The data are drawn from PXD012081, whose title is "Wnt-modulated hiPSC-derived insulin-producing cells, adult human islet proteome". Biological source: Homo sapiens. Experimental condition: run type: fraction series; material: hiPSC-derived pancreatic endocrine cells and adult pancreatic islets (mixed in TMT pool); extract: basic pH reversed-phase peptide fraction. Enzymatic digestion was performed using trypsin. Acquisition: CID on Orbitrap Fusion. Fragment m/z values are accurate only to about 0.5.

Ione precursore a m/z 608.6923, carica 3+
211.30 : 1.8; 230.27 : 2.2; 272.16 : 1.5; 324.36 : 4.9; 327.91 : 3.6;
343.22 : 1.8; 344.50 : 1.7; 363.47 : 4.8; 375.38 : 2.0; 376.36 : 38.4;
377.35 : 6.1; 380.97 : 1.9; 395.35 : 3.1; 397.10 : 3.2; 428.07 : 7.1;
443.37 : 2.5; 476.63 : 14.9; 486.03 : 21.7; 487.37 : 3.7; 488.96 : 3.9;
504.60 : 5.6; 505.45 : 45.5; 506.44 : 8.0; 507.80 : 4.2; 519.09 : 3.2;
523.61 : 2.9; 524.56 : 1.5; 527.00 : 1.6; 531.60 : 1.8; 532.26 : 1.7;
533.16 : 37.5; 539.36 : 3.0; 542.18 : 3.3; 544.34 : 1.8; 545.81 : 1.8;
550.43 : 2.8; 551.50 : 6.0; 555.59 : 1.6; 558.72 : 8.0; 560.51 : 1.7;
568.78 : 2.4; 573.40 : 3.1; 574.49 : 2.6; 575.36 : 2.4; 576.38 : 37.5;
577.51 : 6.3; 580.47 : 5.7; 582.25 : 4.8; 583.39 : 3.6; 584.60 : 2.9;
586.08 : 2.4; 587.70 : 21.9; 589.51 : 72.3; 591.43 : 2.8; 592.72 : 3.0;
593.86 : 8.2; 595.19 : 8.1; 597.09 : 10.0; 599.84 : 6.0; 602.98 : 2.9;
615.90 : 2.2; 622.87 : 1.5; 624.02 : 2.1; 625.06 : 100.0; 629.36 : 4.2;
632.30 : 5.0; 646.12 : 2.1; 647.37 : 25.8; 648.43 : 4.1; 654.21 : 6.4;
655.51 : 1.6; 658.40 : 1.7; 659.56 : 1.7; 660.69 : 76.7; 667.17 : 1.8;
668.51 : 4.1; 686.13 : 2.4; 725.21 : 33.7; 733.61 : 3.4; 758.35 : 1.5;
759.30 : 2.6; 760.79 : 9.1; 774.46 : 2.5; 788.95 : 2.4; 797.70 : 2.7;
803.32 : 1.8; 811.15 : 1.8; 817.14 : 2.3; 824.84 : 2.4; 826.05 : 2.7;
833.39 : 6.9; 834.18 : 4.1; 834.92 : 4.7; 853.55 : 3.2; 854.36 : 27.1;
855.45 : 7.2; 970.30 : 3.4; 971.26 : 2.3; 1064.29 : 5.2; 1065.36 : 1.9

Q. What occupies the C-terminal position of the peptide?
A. Lysine [K].

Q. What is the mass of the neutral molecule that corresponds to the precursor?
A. 1823.055 Da; that is (m/z − 1.00728) times 3.

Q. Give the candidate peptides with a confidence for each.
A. (+229.16)-AGGPAAAEPLLAAEK(+229.16)
P(correct): 99%

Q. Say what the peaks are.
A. b12 2+ 625.06 | b13 2+ 660.69 | b11 2+ 589.51 | y2 505.45 | y1 376.36 | b10 2+ 533.16 | y3 576.38 | b8 854.36 | y4 647.37 | y7 2+ 486.03 | b9 2+ 476.63 | y2 iso1 506.44 | b8 iso1 855.45 | y3 iso1 577.51 | y1 iso1 377.35 | y4 iso1 648.43 | y8 2+ 550.43

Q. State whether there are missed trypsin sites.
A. Missed cleavages: none.